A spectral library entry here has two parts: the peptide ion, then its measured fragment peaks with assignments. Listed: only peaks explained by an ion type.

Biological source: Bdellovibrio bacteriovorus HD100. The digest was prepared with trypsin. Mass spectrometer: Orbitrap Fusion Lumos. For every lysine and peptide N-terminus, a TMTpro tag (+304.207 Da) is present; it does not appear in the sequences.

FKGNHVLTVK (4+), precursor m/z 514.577
110.071 = 27.10% immonium H
305.214 = 4.02% whole tag
398.240 = 21.73% b5³⁺
431.263 = 3.13% b6³⁺
442.795 = 2.85% b2²⁺
451.320 = 26.54% y1
471.306 = 6.82% b3²⁺
528.328 = 100.00% b4²⁺
550.388 = 11.99% y2
588.344 = 5.00% b5-NH3²⁺
596.857 = 31.10% b5²⁺
646.389 = 2.26% b6²⁺
651.435 = 18.87% y3
744.448 = 1.15% b8-H2O²⁺
746.510 = 1.30% y4-H2O
764.518 = 17.49% y4
863.589 = 1.54% y5
Certainty: near certain, 99%